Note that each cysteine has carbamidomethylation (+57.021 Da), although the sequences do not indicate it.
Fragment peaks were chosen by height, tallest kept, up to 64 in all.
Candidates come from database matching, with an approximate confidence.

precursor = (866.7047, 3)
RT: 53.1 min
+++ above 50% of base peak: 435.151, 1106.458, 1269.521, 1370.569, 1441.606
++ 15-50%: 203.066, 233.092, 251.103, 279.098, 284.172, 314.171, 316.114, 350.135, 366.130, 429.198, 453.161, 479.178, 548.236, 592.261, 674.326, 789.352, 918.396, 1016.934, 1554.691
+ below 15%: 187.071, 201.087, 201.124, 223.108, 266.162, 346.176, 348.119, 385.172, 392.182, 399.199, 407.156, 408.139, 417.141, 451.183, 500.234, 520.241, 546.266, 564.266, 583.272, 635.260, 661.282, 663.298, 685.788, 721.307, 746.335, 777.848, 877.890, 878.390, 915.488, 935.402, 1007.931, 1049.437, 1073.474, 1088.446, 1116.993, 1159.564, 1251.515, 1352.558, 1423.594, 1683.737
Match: SDYSIYDAELATYGMEDQFDHK
Confidence: 99%
Runners-up: n/a
Mods: none
Calculated monoisotopic mass: 2597.0904 Da
Mass error: +0.7 ppm
Share of listed intensity explained: 88%
Backbone bonds with an ion: 19 of 21
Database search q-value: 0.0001
Source protein: Argininosuccinate synthase (argG, P77973)
Location: 357-378
Species: Synechocystis sp.
Residues the ladder does not order: S1-D2, H21-K22
Identified fragments: y2 = 284.172; y3 = 399.199; y4 = 546.266; y5 = 674.326; y6 = 789.352; y7 = 918.396; y8 = 1049.437; y9 = 1106.458; y10 = 1269.521; y10^2 = 635.260; y11 = 1370.569; y11^2 = 685.788; y12 = 1441.606; y12^2 = 721.307; y13 = 1554.691; y13^2 = 777.848; y14 = 1683.737; y15^2 = 877.890; y16^2 = 935.402; y17^2 = 1016.934; y18^2 = 1073.474; y19^2 = 1116.993; b2 = 203.066; b3 = 366.130; b4 = 453.161; y2-H2O = 266.162; y7-NH3^2 = 451.183; y9-H2O = 1088.446; y10-H2O = 1251.515; y11-H2O = 1352.558; y12-H2O = 1423.594; y17-H2O^2 = 1007.931; b3-H2O = 348.119; b4-H2O = 435.151; b5-H2O = 548.236; int. DA = 187.071; int. AE = 201.087; int. SI = 201.124; int. YS-CO = 223.108; int. YS-H2O = 233.092; int. YS = 251.103; int. DY = 279.098; int. AEL = 314.171; int. DAE = 316.114; int. YDA = 350.135; int. IYD = 392.182; int. DAEL = 429.198; int. YDAE = 479.178; y15^2 13C = 878.390

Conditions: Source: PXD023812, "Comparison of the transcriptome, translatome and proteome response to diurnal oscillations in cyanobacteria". In terms of species, the sample is from Synechocystis sp. PCC 6803 substr. GT-I. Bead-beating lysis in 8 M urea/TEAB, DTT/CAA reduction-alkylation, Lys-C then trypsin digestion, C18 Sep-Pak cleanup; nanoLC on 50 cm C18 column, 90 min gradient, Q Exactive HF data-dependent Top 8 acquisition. Enzyme: trypsin. Acquisition: HCD on Q Exactive HF.